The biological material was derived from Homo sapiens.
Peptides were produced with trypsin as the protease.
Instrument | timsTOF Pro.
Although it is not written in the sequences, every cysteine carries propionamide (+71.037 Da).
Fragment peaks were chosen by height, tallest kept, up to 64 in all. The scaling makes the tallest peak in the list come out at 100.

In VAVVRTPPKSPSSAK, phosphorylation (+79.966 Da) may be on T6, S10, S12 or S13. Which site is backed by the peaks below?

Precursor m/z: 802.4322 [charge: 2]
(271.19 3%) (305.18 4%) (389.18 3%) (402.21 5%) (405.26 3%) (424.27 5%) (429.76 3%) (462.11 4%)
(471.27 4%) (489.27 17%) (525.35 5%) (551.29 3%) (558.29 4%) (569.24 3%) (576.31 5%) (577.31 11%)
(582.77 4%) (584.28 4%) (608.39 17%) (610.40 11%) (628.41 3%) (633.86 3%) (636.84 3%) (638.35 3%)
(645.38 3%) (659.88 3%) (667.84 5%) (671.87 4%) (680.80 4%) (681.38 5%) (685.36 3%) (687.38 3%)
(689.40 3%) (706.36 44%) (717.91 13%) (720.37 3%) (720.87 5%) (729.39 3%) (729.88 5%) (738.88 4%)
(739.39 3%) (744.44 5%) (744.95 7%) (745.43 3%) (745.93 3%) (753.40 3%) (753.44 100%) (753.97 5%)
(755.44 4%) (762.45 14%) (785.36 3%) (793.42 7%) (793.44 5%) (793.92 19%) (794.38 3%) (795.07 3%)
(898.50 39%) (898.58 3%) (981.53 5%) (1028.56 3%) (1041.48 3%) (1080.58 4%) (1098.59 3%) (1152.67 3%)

VAVVRT[+79.9663]PPKSPSSAK, modified at T6. Agreement with b7^2 at 402.21, b6 at 706.36 and y9 at 898.50 is found for T6 but not for S10. Compatible with y5 at 489.27, b6 at 706.36 and y9 at 898.50: T6. Not compatible: S12. Checked against y5 at 489.27, b6 at 706.36 and y9 at 898.50: T6 fits, no fit for S13.

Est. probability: 99%
Labelled peaks: 753.44 is prec-H3PO4^2; 706.36 is b6; 898.50 is y9; 793.92 is prec-NH3^2; 608.39 is b6-H3PO4; 489.27 is y5; 793.42 is prec-H2O^2; 402.21 is b7^2; 576.31 is y6; 720.87 is b14-NH3^2; 981.53 is y10-H3PO4; 667.84 is y12^2; 729.88 is b14^2+i; 525.35 is b5; 305.18 is y3; 558.29 is b10^2; 720.37 is b14-H2O^2; 1028.56 is b9; 729.39 is b14^2; 687.38 is y7-NH3